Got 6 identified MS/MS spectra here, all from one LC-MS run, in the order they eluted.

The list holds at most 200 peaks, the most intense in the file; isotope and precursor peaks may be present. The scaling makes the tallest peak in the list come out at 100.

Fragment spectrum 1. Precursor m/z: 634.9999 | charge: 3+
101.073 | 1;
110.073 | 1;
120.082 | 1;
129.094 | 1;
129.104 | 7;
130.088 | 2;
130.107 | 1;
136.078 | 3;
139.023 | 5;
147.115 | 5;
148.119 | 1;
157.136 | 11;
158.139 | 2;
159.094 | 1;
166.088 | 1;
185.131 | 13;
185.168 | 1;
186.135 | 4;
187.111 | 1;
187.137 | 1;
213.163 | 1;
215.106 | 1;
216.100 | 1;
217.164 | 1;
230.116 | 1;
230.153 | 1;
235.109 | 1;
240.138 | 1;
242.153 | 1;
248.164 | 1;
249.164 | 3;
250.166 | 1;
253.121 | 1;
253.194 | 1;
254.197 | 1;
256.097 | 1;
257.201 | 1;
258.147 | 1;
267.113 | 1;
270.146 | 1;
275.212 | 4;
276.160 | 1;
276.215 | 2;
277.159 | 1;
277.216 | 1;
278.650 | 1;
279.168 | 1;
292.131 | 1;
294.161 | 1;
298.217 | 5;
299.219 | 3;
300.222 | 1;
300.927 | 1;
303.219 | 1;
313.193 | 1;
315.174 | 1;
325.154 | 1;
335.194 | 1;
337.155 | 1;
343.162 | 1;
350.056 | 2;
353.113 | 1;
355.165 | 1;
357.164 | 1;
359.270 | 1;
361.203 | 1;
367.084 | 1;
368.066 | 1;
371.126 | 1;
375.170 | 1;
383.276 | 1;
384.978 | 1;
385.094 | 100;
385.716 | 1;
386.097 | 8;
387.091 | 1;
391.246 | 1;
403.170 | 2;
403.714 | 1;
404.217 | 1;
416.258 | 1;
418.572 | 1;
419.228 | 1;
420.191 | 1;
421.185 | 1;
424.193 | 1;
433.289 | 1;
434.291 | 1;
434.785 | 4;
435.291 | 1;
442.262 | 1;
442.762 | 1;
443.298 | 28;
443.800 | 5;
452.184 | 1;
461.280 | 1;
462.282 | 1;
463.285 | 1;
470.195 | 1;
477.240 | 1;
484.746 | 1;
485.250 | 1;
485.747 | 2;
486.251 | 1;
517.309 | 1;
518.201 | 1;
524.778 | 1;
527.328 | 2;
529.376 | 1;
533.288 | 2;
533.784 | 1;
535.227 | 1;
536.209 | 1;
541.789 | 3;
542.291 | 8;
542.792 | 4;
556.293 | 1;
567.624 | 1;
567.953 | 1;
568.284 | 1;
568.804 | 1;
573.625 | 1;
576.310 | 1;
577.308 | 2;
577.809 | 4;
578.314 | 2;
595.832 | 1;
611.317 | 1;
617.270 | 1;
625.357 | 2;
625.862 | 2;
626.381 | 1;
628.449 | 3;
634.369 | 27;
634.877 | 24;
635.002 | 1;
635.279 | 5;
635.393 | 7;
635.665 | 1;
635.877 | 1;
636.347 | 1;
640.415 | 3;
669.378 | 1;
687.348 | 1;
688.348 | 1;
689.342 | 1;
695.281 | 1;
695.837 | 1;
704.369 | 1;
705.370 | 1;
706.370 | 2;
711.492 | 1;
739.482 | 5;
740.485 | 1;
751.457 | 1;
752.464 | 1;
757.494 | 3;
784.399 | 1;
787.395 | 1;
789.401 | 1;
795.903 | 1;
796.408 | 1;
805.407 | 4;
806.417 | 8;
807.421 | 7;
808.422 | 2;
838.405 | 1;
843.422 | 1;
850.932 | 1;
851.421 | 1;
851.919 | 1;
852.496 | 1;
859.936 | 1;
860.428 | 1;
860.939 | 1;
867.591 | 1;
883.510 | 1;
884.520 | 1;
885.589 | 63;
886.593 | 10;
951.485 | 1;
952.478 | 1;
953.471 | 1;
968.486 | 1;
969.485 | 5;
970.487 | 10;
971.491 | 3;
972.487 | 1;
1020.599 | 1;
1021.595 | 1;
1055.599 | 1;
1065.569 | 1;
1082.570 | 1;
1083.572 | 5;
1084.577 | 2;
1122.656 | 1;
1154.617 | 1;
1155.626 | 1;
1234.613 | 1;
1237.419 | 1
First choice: AIQSLKEEGYDIHSQGK 0.90
Peaks accounted for: 110.07 (immonium H), 130.09 (y1-NH3), 136.08 (immonium Y), 147.12 (y1), 148.12 (y1 isotope), 157.14 (a2), 158.14 (a2 isotope), 185.13 (b2), 186.14 (b2 isotope), 187.11 (y2-NH3), 187.14 (b2 2nd isotope), 278.65 (y5 2+), 313.19 (b3), 335.19 (y6 2+), 419.23 (y4), 556.29 (y5), 669.38 (y6), 695.84 (y12 2+), 784.40 (y7), 795.90 (y14 2+), 796.41 (y14 2+ isotope), 850.93 (y15-H2O 2+), 851.42 (y15-NH3 2+), 851.92 (y15-NH3 2+ isotope), 859.94 (y15 2+), 1234.61 (b11)

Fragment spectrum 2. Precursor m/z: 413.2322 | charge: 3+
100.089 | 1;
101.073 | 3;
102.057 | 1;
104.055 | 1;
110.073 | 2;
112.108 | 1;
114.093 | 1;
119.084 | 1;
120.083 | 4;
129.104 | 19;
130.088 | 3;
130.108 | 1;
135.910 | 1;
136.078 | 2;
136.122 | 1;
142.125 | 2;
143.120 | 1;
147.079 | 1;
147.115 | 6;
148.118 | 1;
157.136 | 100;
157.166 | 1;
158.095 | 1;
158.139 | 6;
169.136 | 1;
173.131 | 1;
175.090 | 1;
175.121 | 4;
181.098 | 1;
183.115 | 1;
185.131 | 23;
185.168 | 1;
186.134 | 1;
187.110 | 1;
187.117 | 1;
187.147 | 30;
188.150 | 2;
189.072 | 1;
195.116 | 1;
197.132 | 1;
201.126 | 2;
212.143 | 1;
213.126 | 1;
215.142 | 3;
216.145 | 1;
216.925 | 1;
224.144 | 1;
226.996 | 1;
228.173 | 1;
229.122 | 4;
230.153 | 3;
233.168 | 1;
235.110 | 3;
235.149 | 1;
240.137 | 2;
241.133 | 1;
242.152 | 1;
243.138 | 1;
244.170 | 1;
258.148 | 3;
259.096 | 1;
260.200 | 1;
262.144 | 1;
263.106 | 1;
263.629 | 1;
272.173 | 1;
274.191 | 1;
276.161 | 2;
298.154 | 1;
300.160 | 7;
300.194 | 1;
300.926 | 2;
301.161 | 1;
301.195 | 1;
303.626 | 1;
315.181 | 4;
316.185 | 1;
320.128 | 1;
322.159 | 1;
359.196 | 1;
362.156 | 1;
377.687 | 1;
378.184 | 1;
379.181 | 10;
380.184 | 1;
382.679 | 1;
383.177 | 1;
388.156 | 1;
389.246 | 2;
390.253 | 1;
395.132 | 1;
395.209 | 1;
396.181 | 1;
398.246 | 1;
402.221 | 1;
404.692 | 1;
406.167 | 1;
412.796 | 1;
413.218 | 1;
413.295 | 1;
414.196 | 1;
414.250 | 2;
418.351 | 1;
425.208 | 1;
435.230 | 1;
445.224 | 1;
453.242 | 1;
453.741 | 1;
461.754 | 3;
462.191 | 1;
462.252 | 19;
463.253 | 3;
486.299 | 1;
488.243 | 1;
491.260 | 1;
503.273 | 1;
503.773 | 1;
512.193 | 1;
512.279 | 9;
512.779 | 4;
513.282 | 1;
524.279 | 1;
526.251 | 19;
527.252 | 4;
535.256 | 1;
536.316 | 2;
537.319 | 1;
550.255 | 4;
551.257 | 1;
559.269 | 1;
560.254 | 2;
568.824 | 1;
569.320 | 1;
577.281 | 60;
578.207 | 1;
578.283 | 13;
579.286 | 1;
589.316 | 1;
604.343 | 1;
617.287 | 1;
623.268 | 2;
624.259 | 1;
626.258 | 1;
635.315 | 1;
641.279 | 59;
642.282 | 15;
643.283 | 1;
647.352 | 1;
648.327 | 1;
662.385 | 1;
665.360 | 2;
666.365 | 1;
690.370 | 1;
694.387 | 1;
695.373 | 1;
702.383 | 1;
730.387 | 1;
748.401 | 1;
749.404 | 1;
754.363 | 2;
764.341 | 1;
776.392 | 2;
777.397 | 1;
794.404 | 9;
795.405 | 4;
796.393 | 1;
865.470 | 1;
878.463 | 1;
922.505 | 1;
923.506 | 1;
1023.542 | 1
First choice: TITKEEFLEK 0.99
Peaks accounted for: 102.06 (immonium E), 120.08 (immonium F), 129.10 (y1-H2O), 130.09 (y1-NH3), 130.11 (y1-H2O isotope), 147.12 (y1), 148.12 (y1 isotope), 187.15 (a2), 188.15 (a2 isotope), 197.13 (b2-H2O), 215.14 (b2), 216.15 (b2 isotope), 258.15 (y2-H2O), 276.16 (y2), 389.25 (y3), 390.25 (y3 isotope), 453.24 (y7-NH3 2+), 453.74 (y7-NH3 2+ isotope), 461.75 (y7 2+), 503.27 (y8-H2O 2+), 503.77 (y8-H2O 2+ isotope), 512.28 (y8 2+), 512.78 (y8 2+ isotope), 513.28 (y8 2+ 2nd isotope), 536.32 (y4), 537.32 (y4 isotope), 568.82 (y9 2+), 569.32 (y9 2+ isotope), 647.35 (y5-H2O), 648.33 (y5-NH3), 665.36 (y5), 666.37 (y5 isotope), 702.38 (b6), 776.39 (y6-H2O), 777.40 (y6-H2O isotope), 794.40 (y6), 795.41 (y6 isotope), 922.51 (y7), 923.51 (y7 isotope), 1023.54 (y8)
Apparently also in the isolation window: AIDFGM(+15.99)R [z=2] - 175.12 (y1), 185.13 (b2), 300.16 (b3), 322.16 (y2), 379.18 (y3), 526.25 (y4), 641.28 (y5), 754.36 (y6)

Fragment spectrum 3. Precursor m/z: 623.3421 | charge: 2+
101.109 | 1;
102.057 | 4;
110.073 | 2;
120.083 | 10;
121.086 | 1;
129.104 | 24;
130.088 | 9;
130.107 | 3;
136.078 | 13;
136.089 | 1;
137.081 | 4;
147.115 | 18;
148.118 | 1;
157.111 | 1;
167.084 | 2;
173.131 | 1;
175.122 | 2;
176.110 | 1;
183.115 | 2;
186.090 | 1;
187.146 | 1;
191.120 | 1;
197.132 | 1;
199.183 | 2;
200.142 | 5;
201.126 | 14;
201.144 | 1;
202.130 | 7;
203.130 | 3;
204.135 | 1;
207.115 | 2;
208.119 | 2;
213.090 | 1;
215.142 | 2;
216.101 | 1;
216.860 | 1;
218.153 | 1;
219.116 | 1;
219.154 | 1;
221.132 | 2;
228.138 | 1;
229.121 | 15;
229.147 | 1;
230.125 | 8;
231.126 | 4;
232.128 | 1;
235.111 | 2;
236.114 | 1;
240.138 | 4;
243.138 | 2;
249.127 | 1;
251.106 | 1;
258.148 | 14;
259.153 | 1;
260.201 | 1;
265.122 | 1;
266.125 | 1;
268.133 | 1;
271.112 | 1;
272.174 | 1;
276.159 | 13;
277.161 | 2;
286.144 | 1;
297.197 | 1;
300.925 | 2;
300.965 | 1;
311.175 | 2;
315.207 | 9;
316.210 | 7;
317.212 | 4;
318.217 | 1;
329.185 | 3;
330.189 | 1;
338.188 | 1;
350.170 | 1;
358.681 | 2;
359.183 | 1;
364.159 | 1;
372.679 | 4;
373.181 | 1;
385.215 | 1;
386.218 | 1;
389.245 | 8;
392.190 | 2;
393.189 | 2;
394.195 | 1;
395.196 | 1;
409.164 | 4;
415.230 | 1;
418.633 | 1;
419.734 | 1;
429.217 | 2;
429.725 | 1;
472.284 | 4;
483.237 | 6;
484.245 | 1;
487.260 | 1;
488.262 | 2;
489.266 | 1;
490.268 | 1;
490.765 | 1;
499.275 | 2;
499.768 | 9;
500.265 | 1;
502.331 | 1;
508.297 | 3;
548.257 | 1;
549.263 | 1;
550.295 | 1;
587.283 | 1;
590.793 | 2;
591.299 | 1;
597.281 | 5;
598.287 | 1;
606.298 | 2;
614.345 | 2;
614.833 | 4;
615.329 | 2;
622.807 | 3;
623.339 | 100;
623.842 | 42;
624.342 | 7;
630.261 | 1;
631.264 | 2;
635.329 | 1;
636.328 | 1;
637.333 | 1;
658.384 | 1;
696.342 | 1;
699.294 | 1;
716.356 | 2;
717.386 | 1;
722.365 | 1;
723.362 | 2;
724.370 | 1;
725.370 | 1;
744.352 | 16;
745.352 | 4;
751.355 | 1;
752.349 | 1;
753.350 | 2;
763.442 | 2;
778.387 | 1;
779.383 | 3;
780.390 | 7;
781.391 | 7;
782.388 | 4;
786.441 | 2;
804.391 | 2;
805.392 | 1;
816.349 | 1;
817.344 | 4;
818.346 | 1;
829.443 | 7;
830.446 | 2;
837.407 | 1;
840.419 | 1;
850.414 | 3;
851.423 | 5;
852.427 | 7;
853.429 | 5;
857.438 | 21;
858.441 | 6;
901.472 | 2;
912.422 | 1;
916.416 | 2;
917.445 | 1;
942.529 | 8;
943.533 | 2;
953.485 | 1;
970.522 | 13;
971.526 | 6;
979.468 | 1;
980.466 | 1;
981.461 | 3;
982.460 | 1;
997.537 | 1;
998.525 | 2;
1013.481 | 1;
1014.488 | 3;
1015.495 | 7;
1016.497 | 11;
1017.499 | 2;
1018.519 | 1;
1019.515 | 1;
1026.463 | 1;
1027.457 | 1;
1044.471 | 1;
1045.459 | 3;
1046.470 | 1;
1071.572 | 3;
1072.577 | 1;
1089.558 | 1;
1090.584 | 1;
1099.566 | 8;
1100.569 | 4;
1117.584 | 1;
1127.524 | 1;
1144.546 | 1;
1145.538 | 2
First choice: RGPGDNFIIEK 0.99
Peaks accounted for: 101.11 (immonium K), 102.06 (immonium E), 120.08 (immonium F), 121.09 (immonium F isotope), 129.10 (y1-H2O), 130.09 (y1-NH3), 130.11 (y1-H2O isotope), 147.12 (y1), 148.12 (y1 isotope), 258.15 (y2-H2O), 259.15 (y2-H2O isotope), 276.16 (y2), 277.16 (y2 isotope), 372.68 (b7 2+), 373.18 (b7 2+ isotope), 389.25 (y3), 483.24 (b5), 484.25 (b5 isotope), 502.33 (y4), 597.28 (b6), 598.29 (b6 isotope), 614.83 (precursor-NH3 2+), 615.33 (precursor-NH3 2+ isotope), 623.34 (precursor 2+), 623.84 (precursor 2+ isotope), 624.34 (precursor 2+ 2nd isotope), 716.36 (a7), 744.35 (b7), 745.35 (b7 isotope), 763.44 (y6), 829.44 (a8), 830.45 (a8 isotope), 857.44 (b8), 858.44 (b8 isotope), 942.53 (a9), 943.53 (a9 isotope), 970.52 (b9), 971.53 (b9 isotope), 1071.57 (a10), 1072.58 (a10 isotope), 1099.57 (b10), 1100.57 (b10 isotope)

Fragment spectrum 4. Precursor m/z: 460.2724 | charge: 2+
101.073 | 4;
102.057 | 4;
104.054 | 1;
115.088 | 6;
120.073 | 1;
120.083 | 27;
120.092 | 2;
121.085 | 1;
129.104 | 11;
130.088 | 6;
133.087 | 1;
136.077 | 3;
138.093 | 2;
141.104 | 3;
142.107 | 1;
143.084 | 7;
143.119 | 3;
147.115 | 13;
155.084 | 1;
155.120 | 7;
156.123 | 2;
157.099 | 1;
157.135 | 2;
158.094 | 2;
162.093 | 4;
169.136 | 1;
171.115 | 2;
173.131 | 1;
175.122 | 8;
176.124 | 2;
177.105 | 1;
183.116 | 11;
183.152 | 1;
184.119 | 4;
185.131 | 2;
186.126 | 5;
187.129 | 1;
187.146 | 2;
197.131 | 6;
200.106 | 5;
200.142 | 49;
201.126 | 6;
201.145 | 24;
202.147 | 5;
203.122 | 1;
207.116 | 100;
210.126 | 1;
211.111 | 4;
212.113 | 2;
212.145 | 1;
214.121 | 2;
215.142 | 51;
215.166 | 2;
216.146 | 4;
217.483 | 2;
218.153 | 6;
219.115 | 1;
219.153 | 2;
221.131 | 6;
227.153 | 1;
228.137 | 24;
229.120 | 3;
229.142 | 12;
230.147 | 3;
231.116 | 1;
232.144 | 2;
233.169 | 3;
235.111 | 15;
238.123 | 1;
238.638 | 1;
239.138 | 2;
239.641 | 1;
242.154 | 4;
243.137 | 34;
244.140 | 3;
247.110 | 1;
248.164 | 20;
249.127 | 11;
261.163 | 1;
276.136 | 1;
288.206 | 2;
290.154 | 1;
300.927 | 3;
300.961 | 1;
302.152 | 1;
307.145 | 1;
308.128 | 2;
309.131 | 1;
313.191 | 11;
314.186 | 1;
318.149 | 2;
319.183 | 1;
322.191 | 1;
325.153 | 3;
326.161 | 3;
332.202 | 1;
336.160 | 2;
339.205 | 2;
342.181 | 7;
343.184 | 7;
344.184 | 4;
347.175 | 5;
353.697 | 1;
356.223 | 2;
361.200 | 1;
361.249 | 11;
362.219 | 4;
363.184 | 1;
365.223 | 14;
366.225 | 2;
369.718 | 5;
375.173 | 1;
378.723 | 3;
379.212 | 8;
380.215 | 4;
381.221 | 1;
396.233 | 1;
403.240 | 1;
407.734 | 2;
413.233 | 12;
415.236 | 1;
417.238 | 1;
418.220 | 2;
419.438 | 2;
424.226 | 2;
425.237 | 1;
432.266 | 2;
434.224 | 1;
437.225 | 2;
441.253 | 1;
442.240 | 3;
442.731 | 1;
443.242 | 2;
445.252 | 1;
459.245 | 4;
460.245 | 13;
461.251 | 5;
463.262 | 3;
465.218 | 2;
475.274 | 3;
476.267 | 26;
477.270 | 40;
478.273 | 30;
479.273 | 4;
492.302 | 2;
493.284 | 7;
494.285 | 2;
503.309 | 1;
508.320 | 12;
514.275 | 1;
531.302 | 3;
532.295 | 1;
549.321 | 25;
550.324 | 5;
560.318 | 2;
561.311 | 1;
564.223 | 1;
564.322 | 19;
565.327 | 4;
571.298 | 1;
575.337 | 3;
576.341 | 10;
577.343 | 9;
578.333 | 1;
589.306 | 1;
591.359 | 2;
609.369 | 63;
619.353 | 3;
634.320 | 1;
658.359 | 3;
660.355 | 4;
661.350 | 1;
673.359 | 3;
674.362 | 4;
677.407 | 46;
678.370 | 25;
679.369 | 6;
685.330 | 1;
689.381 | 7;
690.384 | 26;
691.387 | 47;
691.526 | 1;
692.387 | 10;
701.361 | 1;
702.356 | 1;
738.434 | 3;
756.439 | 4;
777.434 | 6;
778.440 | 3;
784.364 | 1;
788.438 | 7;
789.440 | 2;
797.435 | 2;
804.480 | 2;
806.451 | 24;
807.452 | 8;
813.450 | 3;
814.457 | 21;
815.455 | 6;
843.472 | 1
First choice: IELAQFAK 0.99
Peaks accounted for: 101.07 (immonium Q), 102.06 (immonium E), 120.08 (immonium F), 121.09 (immonium F isotope), 129.10 (y1-H2O), 130.09 (y1-NH3), 147.12 (y1), 200.14 (y2-H2O), 201.13 (y2-NH3), 215.14 (a2), 216.15 (a2 isotope), 218.15 (y2), 243.14 (b2), 244.14 (b2 isotope), 313.19 (int. LAQ), 339.21 (y6 2+), 347.18 (int. AQF), 356.22 (b3), 365.22 (y3), 366.23 (y3 isotope), 475.27 (y4-H2O), 493.28 (y4), 494.29 (y4 isotope), 564.32 (y5), 565.33 (y5 isotope), 677.41 (y6), 788.44 (y7-H2O), 789.44 (y7-H2O isotope), 806.45 (y7), 807.45 (y7 isotope)

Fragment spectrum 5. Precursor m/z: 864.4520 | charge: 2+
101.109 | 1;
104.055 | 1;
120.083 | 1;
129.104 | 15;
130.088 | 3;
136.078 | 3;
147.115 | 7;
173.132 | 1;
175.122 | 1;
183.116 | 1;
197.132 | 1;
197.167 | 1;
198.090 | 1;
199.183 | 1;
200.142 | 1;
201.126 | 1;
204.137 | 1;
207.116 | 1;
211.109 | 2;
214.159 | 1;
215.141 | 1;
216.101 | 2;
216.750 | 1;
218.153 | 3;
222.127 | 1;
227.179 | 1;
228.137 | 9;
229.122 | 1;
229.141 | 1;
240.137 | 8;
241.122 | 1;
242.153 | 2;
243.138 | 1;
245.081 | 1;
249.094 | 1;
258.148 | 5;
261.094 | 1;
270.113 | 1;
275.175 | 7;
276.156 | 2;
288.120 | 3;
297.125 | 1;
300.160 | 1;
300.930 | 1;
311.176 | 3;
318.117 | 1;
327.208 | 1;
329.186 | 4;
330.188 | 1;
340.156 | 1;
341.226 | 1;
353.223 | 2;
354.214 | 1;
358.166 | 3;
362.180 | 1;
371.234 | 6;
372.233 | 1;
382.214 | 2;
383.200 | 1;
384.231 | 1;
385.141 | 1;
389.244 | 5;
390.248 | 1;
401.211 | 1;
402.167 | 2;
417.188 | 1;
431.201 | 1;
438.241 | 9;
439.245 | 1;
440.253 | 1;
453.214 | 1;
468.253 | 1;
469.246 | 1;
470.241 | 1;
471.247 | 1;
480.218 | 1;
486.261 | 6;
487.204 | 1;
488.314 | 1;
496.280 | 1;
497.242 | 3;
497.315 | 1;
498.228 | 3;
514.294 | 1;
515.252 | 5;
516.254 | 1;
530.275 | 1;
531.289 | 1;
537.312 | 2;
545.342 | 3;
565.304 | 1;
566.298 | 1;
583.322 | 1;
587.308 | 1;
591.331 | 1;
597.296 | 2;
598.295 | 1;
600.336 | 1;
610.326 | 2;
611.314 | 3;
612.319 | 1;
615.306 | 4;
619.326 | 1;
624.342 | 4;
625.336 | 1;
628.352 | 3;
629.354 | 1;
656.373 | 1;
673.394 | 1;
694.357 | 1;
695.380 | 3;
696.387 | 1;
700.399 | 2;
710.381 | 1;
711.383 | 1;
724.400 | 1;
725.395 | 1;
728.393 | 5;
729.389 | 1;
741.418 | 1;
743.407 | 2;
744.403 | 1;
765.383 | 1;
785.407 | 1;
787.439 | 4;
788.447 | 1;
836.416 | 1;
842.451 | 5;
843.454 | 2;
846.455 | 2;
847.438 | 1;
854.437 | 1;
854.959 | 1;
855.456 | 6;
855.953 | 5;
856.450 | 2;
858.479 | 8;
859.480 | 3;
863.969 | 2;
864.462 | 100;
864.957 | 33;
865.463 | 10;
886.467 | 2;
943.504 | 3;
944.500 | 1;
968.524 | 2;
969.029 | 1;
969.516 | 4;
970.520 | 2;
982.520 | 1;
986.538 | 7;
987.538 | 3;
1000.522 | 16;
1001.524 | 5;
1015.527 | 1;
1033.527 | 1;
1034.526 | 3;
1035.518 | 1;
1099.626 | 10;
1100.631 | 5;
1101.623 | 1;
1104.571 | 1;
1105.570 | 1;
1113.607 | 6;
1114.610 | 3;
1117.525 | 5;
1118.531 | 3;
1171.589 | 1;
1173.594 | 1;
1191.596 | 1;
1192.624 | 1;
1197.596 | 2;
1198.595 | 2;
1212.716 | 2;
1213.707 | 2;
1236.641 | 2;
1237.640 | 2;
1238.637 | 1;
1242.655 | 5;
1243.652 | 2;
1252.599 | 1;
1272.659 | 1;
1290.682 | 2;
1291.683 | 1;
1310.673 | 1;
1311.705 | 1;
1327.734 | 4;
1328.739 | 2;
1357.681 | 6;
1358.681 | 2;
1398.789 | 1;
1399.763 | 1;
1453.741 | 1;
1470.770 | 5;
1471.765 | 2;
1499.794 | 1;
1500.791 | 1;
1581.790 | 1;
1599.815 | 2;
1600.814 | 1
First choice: KEIDELGTFASVYGAK 0.90
Peaks accounted for: 101.11 (a1), 120.08 (immonium F), 129.10 (y1-H2O), 130.09 (y1-NH3), 136.08 (immonium Y), 147.12 (y1), 200.14 (y2-H2O), 201.13 (y2-NH3), 215.14 (int. EI-CO), 218.15 (y2), 229.12 (int. ID), 240.14 (b2-H2O), 241.12 (b2-NH3), 243.14 (int. EI), 245.08 (int. DE), 258.15 (b2), 275.18 (y3), 300.16 (int. ELG), 340.16 (int. EID-H2O), 353.22 (b3-H2O), 358.17 (int. EID), 371.23 (b3), 401.21 (int. ELGT), 438.24 (y4), 439.25 (y4 isotope), 468.25 (b4-H2O), 486.26 (b4), 537.31 (y5), 587.31 (a5), 597.30 (b5-H2O), 598.30 (b5-H2O isotope), 615.31 (b5), 624.34 (y6), 695.38 (y7), 696.39 (y7 isotope), 700.40 (a6), 710.38 (b6-H2O), 711.38 (b6-H2O isotope), 728.39 (b6), 785.41 (b7), 842.45 (y8), 843.45 (y8 isotope), 855.46 (precursor-H2O 2+), 855.95 (precursor-H2O 2+ isotope), 856.45 (precursor-H2O 2+ 2nd isotope), 864.46 (precursor 2+), 864.96 (precursor 2+ isotope), 865.46 (precursor 2+ 2nd isotope), 886.47 (b8), 943.50 (y9), 944.50 (y9 isotope), 982.52 (y10-H2O), 1000.52 (y10), 1001.52 (y10 isotope), 1015.53 (b9-H2O), 1033.53 (b9), 1104.57 (b10), 1105.57 (b10 isotope), 1113.61 (y11), 1114.61 (y11 isotope), 1173.59 (b11-H2O), 1191.60 (b11), 1242.66 (y12), 1243.65 (y12 isotope), 1272.66 (b12-H2O), 1290.68 (b12), 1291.68 (b12 isotope), 1357.68 (y13), 1358.68 (y13 isotope), 1453.74 (b13), 1470.77 (y14), 1471.77 (y14 isotope), 1581.79 (b15), 1599.82 (y15), 1600.81 (y15 isotope)

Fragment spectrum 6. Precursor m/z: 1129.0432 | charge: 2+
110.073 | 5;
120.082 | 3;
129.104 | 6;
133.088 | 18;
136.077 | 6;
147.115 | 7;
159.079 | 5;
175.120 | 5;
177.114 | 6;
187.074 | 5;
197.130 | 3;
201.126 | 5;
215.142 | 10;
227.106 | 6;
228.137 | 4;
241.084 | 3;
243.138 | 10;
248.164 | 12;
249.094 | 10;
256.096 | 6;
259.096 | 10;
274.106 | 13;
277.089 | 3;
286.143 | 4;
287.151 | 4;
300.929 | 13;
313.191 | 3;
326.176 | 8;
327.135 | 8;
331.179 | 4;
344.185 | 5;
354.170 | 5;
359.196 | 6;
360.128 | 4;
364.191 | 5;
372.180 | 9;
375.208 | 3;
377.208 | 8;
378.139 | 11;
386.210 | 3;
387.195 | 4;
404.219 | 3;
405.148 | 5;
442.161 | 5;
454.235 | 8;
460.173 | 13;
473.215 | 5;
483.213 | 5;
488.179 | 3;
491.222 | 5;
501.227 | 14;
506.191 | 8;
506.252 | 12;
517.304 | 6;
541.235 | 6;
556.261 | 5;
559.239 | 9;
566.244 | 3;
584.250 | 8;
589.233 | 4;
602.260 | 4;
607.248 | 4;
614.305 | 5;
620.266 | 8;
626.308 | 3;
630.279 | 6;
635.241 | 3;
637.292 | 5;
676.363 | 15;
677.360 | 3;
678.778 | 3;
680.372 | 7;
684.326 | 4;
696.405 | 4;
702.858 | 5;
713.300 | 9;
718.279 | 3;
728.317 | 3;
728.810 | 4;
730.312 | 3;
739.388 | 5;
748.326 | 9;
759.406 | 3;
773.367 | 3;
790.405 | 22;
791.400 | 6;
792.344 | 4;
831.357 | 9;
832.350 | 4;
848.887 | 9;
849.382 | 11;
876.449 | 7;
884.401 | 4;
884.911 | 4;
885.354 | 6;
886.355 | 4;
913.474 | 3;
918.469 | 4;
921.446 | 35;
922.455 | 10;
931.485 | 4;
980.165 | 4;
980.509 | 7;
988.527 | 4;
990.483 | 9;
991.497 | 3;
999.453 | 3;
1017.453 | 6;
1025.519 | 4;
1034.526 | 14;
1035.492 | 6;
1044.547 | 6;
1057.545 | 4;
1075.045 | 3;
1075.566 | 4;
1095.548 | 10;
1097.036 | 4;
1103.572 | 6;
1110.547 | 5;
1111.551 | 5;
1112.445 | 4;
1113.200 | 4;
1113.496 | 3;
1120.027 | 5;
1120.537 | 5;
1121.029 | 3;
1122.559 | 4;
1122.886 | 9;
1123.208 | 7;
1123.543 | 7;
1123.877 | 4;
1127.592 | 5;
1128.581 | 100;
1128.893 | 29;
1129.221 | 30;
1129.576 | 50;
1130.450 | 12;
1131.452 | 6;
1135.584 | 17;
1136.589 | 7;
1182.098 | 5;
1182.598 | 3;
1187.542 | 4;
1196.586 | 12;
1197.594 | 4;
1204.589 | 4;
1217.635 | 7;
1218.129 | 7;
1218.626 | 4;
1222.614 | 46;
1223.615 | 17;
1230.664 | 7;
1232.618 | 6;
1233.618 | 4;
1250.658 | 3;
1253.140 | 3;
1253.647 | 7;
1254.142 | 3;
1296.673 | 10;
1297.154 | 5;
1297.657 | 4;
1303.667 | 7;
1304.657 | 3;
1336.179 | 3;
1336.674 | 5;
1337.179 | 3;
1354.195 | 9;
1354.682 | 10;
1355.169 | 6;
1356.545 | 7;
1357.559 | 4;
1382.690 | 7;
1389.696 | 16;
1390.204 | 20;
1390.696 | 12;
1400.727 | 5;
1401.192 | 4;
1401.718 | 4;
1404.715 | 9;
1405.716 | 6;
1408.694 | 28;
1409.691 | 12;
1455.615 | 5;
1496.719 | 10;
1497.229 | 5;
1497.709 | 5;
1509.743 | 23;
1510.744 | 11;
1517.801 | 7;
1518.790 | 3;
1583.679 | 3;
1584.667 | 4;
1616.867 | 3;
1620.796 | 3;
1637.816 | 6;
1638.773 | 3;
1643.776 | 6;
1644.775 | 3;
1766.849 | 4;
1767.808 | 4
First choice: IETM(+15.99)EQTWSTIMNGLEETK 0.99
Peaks accounted for: 129.10 (y1-H2O), 147.12 (y1), 215.14 (a2), 243.14 (b2), 248.16 (y2), 326.18 (b3-H2O), 344.19 (b3), 359.20 (y3-H2O), 360.13 (int. ETM(+15.99)-H2O), 377.21 (y3), 378.14 (int. ETM(+15.99)), 405.15 (int. M(+15.99)EQ), 473.22 (b4-H2O), 491.22 (b4), 506.25 (y4), 602.26 (b5-H2O), 620.27 (b5), 676.36 (y6), 684.33 (b6-CH4SO), 730.31 (b6-H2O), 748.33 (b6), 773.37 (y7-NH3), 790.41 (y7), 831.36 (b7-H2O), 832.35 (b7-NH3), 849.38 (b7), 921.45 (y8), 922.46 (y8 isotope), 999.45 (y17-NH3 2+), 1017.45 (b8-H2O), 1034.53 (y9), 1097.04 (precursor-CH4SO 2+), 1120.03 (precursor-H2O 2+), 1120.54 (precursor-H2O 2+ isotope), 1121.03 (precursor-H2O 2+ 2nd isotope), 1135.58 (y10), 1136.59 (y10 isotope), 1204.59 (y11-H2O), 1222.61 (y11), 1223.62 (y11 isotope), 1408.69 (y12), 1409.69 (y12 isotope), 1509.74 (y13), 1510.74 (y13 isotope), 1620.80 (y14-NH3), 1637.82 (y14), 1766.85 (y15)
Apparently also in the isolation window: EIEEIFNWTNSNVYLQEK [z=2] - 372.18 (b3), 404.22 (y3), 501.23 (b4), 517.30 (y4), 680.37 (y5)

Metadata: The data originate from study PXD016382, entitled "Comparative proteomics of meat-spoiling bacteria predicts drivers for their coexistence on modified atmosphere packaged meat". Sample conditions: material: bacterial cells; medium: meat simulation medium; time: exponential growth phase. Proteolysis: trypsin. Instrument: Q Exactive HF-X, HCD.